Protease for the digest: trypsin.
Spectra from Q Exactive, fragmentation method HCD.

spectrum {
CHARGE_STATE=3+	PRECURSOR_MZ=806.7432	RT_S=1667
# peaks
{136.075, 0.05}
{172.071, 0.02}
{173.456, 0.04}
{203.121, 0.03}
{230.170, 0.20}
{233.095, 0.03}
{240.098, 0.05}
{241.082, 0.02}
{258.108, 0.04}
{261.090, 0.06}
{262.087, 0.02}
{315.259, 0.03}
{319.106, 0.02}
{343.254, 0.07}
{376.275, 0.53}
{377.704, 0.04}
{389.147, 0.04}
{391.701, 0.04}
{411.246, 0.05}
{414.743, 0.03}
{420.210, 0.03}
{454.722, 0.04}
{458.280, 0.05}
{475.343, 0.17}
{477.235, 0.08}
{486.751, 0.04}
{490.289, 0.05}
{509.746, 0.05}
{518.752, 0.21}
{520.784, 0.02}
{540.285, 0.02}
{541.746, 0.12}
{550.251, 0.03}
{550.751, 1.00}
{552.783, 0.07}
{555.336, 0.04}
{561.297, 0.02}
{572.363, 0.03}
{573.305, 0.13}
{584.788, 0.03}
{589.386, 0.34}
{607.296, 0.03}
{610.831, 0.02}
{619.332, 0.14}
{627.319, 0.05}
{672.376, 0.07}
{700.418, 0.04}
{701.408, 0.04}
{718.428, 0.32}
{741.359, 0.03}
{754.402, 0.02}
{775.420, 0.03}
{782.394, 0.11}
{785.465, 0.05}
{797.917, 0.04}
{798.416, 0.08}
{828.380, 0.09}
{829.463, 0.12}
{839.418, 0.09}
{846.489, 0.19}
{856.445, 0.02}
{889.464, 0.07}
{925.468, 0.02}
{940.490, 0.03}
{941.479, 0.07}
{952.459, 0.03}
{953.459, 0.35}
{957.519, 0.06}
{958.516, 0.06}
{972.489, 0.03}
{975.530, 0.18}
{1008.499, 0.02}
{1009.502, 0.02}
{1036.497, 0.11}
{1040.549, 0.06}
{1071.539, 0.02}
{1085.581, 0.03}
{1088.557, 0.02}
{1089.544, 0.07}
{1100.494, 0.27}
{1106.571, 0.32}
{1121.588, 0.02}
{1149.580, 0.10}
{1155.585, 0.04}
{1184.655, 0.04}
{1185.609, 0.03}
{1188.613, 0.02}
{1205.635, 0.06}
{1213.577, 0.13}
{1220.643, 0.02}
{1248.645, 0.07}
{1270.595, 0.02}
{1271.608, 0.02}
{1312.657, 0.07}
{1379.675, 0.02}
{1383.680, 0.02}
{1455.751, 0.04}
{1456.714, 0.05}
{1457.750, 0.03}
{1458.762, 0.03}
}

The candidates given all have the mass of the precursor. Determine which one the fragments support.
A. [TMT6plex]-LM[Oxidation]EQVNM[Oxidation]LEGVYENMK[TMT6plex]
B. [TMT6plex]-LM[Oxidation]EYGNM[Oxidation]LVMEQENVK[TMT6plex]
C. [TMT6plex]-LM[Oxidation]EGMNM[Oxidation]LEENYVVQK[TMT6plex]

Chosen: B ([TMT6plex]-LM[Oxidation]EYGNM[Oxidation]LVMEQENVK[TMT6plex]). b and y ions matched in the spectrum: 5 for A, 17 for B and 4 for C.

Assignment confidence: near certain
Interpreted peaks: imm Y (136.08); int. GN (172.07); cleaved tag (230.17); int. ME-CO (233.10); int. EQ-H2O (240.10); int. EQ (258.11); int. ME (261.09); int. NM[Oxidation] (262.09); a1 (315.26); int. GNM[Oxidation] (319.11); b1 (343.25); y1 (376.28); int. MEQ (389.15); y5-H2O++ (414.74); y2 (475.34); b2 (490.29); b3-CH4SO (555.34); y3-NH3 (572.36); y3 (589.39); b3 (619.33); y4-H2O (700.42); y4-NH3 (701.41); y4 (718.43); a4 (754.40); b5-CH4SO (775.42); b4 (782.39); y5-NH3 (829.46); b5 (839.42); y5 (846.49); b6-CH4SO (889.46); a6 (925.47); b6 (953.46); y6-H2O (957.52); y6-H2O isotope (958.52); y6 (975.53); b7-CH4SO (1036.50); y7-H2O (1088.56); y7-NH3 (1089.54); b7 (1100.49); y7 (1106.57); b8-CH4SO (1149.58); y8-NH3 (1188.61); y8 (1205.64); b8 (1213.58); b9-CH4SO (1248.65); b9 (1312.66)